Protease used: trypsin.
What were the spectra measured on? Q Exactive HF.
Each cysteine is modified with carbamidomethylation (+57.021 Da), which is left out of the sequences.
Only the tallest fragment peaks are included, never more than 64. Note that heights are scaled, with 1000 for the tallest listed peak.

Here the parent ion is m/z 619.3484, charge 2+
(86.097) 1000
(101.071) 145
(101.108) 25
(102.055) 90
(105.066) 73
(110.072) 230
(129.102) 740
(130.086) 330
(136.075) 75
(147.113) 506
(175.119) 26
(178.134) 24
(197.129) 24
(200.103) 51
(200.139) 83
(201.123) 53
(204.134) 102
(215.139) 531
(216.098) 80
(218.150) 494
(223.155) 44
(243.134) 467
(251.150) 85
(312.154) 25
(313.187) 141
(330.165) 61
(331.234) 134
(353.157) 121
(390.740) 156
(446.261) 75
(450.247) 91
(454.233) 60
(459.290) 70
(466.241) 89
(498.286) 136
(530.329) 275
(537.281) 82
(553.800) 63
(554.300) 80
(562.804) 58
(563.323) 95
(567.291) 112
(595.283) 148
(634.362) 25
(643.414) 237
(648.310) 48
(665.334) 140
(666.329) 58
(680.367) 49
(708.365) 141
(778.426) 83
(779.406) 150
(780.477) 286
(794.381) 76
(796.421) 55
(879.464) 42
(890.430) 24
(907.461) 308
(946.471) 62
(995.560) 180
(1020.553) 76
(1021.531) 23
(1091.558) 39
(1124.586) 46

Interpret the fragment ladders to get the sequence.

Neutral precursor mass: 1236.682 Da, from m/z 619.3484 at charge 2+.

y ions in order from the C-terminus, measured from water plus a proton (19.018):
y1 147.113: +128.095 = K
y2 218.150: +71.037 = A
y3 331.234: +113.084 = L/I
y4 459.290: +128.056 = Q
y5 530.329: +71.039 = A
y6 643.414: +113.085 = L/I
y7 780.477: +137.063 = H
y9 995.560: +215.083 = possibly N + T, or Q + S
Subtracting the last y ion from MH+: 242.13 = possibly E + L/I, or K + N

For the b series, read from the N-terminus and start from a proton (1.007):
b2 243.134: +242.127 = possibly E + L/I, or K + N
b3 330.165: +87.031 = S
b5 595.283: +265.118 = possibly H + Q
b6 708.365: +113.082 = L/I
b7 779.406: +71.041 = A
b8 907.461: +128.055 = Q
b9 1020.553: +113.092 = L/I
The gap from the last b ion to the whole peptide (MH+, less water) is 199.13, which corresponds to possibly A + K

Between the cleavages of b 330.165 and y 780.477, by the precursor mass: 128.05 = Q

Reading, N- to C-terminus: {242.127}SQHLAQLAK (unresolved stretches are given as masses). Mass does not tell L from I, so L stands for either.

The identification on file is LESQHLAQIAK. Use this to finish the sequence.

LE weighs 242.127, for the gap of 242.127.
The peptide's calculated mass is 1236.683 Da.

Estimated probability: 99%
Peak labels: imm L/I = 86.10, imm Q = 101.07, imm K = 101.11, imm E = 102.06, imm H = 110.07, y1-18 = 129.10, y1-17 = 130.09, y1 = 147.11, internal-AQ = 200.10, y2-18 = 200.14, y2-17 = 201.12, a2 = 215.14, internal-SQ = 216.10, y2 = 218.15, internal-HL-28 = 223.16, b2 = 243.13, internal-HL = 251.15, b3-18 = 312.15, internal-LAQ = 313.19, b3 = 330.17, y3 = 331.23, internal-SQH = 353.16, y7^2 = 390.74, y8-17^2 = 446.26, internal-QHLA = 450.25, b8^2 = 454.23, y4 = 459.29, internal-SQHL = 466.24, y9^2 = 498.29, y5 = 530.33, y10-18^2 = 553.80, y10-18^2+i = 554.30, y10^2 = 562.80, a5 = 567.29, b5 = 595.28, y6 = 643.41, a6 = 680.37, b6 = 708.37, b7 = 779.41, y7 = 780.48, a8 = 879.46, b8-17 = 890.43, b8 = 907.46, y9 = 995.56, b9 = 1020.55